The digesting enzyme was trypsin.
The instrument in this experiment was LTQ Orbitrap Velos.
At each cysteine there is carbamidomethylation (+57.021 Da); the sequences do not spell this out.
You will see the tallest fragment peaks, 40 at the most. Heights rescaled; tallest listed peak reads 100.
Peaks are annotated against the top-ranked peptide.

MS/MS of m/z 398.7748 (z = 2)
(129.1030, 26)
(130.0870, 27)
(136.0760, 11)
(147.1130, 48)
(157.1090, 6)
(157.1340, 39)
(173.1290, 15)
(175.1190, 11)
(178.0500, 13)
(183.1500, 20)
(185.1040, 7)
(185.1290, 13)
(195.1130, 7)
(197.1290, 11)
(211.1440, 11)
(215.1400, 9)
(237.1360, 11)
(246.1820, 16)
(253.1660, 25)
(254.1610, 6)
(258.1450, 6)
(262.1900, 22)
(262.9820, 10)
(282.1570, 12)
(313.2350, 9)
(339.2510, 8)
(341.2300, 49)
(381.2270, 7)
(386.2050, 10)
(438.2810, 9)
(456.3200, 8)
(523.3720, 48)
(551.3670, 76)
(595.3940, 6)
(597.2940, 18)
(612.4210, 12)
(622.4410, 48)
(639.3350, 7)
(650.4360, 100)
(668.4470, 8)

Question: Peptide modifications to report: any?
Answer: Nope.

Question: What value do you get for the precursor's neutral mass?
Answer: 795.535 Da, obtained as 2 × (m/z − 1.00728).

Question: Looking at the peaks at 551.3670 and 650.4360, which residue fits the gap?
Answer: The spacing comes out at 99.0690. That corresponds to valine (V), residue mass 99.0684.

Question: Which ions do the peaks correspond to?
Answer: 147.1130 (y1 +K), 246.1820 (y2 +V), 456.3200 (y4 +PL), 612.4210 (y5 +R), 185.1290 (b2 +AI), 341.2300 (b3 +R), 438.2810 (b4 +P), 551.3670 (b5 +L), 650.4360 (b6 +V), 129.1030 (y1-H2O), 130.0870 (y1-NH3), 595.3940 (y5-NH3), 157.1340 (a2), 313.2350 (a3), 523.3720 (a5), 622.4410 (a6), 183.1500 (internal-PL-CO), 211.1440 (internal-PL), 254.1610 (internal-RP)

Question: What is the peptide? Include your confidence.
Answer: AIRPLVK [probable, 95%]

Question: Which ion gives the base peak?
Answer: For m/z 650.4360, the assignment is b6: the first 6 residues (AIRPLV), charge 1+.

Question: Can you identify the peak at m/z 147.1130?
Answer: The peak at m/z 147.1130 is y1: the last residue (K), charge 1+.

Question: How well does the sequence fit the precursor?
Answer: Since the calculated m/z is 398.7738, the error works out to +2.5 ppm.